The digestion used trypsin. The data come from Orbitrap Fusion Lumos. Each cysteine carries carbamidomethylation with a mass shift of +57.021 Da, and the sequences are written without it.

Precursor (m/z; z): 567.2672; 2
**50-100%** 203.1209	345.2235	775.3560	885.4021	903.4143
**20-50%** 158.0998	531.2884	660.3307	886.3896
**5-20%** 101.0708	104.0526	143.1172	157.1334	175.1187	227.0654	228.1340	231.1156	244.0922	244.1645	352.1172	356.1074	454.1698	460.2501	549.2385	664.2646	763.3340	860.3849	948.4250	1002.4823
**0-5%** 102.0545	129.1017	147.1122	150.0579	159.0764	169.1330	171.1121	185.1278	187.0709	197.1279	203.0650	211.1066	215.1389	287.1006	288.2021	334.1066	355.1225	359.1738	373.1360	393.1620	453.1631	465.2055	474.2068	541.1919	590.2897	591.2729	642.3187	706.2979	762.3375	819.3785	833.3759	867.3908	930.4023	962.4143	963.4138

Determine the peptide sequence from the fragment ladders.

Neutral mass 1132.520 Da (precursor m/z 567.2672, 2+).

y ions: C-terminus first, starting mass water plus a proton (19.018):
y1 175.1187: +156.1009 = R
y2 288.2021: +113.0834 = L/I
y3 345.2235: +57.0214 = G
y4 460.2501: +115.0266 = D
y5 531.2884: +71.0383 = A
y6 660.3307: +129.0423 = E
y7 775.3560: +115.0253 = D
y8 903.4143: +128.0583 = Q
y9 1002.4823: +99.0680 = V
Difference between MH+ and the last y ion: 131.04 = M

From a start of one proton (1.007), the b ions read from the N-terminal end:
b2 231.1156: +230.1083 = possibly E + T, or M + V (order not shown)
b3 359.1738: +128.0582 = Q

Record: peptide MVQDEADGIR, matched; mass 1132.518 Da, calculated. The steps do not tell L from I, so the letters chosen there are not shown by the ladders.

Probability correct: 0.99
Assignments:
  101.0708 imm Q
  102.0545 imm E
  104.0526 imm M
  143.1172 int. GI-CO
  159.0764 int. AD-CO
  171.1121 int. GI
  175.1187 y1
  187.0709 int. AD
  203.1209 a2
  228.1340 int. VQ
  231.1156 b2
  244.0922 int. QD
  288.2021 y2
  345.2235 y3
  355.1225 int. QDE-H2O
  359.1738 b3
  373.1360 int. QDE
  460.2501 y4
  531.2884 y5
  642.3187 y6-H2O
  660.3307 y6
  775.3560 y7
  885.4021 y8-H2O
  886.3896 y8-NH3
  903.4143 y8
  1002.4823 y9